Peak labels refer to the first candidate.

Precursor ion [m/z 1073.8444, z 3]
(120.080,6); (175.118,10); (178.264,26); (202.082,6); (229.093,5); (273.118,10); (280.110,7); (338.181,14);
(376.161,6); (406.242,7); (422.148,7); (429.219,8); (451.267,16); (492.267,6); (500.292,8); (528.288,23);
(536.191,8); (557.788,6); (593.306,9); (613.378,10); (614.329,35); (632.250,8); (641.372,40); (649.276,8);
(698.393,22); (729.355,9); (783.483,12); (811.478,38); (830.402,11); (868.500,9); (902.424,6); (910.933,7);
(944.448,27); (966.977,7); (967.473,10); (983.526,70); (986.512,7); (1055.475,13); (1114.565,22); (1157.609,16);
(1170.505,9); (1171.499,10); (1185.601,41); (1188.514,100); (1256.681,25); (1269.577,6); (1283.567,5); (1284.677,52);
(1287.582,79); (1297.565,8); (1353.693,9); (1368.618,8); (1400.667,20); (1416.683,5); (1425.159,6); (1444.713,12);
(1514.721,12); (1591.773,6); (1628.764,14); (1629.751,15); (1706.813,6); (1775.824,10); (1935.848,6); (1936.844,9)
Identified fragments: {"y1": 175.118, "y2": 338.181, "y3": 451.267, "y4": 614.329, "y5": 729.355, "y6": 830.402, "y7": 944.448, "y9": 1188.514, "y10": 1287.582, "y11": 1400.667, "y12": 1514.721, "y13": 1628.764, "y14": 1775.824, "y15": 1935.848, "b4": 429.219, "b5": 528.288, "b6": 641.372, "b7": 698.393, "b8": 811.478, "b8++": 406.242, "b9": 868.500, "b10": 983.526, "b10++": 492.267, "b11": 1114.565, "b11++": 557.788, "b12": 1185.601, "b12++": 593.306, "b13": 1284.677, "b14": 1444.713, "b15": 1591.773, "b18++": 966.977, "y8-H2O": 1055.475, "y9-H2O": 1170.505, "y9-NH3": 1171.499, "y10-H2O": 1269.577, "a5": 500.292, "a6": 613.378, "a8": 783.483, "a12": 1157.609, "a13": 1256.681, "int. SN": 202.082, "int. NN": 229.093, "int. SNA": 273.118, "int. FNN": 376.161, "int. C(+57.02)FN": 422.148, "int. C(+57.02)FNN": 536.191, "F immonium": 120.080, "b18++ M+1": 967.473, "y15 M+1": 1936.844}
Peptide call: RSNAVLGLGDMAVC(+57.02)FNNLVDENTDYLYR
Confidence in the match: 0.99
Elemental formula: C138H215N39O46S2; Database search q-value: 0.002; From protein: Condensin complex subunit 1 (YCS4, Q06156); Protein positions: 994-1021; Neutral mass: 3218.511 Da

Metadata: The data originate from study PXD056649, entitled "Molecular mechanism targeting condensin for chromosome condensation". Sample origin: Saccharomyces cerevisiae. The sample: material: recombinant full-length Sgo1 with condensin holo-complex; treatment: BS3 crosslinking; extract: gel band, GluC then trypsin digest. enzyme=trypsin. Source instrument: Orbitrap Fusion Lumos.